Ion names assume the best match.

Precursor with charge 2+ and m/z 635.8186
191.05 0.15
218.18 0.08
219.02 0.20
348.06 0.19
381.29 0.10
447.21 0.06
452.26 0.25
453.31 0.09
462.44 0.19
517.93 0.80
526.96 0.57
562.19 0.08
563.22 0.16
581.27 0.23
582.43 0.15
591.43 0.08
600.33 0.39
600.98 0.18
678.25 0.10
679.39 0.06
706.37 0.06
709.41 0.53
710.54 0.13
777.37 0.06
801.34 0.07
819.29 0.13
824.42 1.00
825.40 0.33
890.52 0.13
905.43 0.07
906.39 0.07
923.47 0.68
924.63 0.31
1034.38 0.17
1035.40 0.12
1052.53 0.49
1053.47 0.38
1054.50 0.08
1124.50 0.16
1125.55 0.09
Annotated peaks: {"191.05": "a2", "218.18": "y2", "219.02": "b2", "348.06": "b3", "381.29": "y3", "447.21": "b4", "452.26": "y4", "453.31": "y4 iso1", "462.44": "y8 2+", "517.93": "y9-H2O 2+", "526.96": "y9 2+", "562.19": "b5", "563.22": "y5-H2O", "581.27": "y5", "591.43": "y10-H2O 2+", "600.33": "y10 2+", "709.41": "y6", "710.54": "y6 iso1", "801.34": "b7-H2O", "819.29": "b7", "824.42": "y7", "825.40": "y7 iso1", "890.52": "b8", "905.43": "y8-H2O", "923.47": "y8", "924.63": "y8 iso1", "1052.53": "y9", "1124.50": "b10", "1125.55": "b10 iso1"}
Rank 1: AFEVDKEAYAK
Match probability: 99%
Alternative assignments: none found
Mods: none | Formula: C58H87N13O19 | Precursor mass error: -1.2 ppm | Intensity explained: 84% | Bond coverage: 10 of 10 | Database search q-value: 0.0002 | Organism: Bacillus subtilis | Observed mass: 1269.623 Da | Residues the ladder does not order: none

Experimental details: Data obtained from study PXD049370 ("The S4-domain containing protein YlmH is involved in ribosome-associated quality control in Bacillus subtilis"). The sample was prepared from Bacillus subtilis subsp. subtilis str. 168. The protease here was trypsin. MS used: Q Exactive Plus. MS2 resolution: low (0.5 m/z tolerance).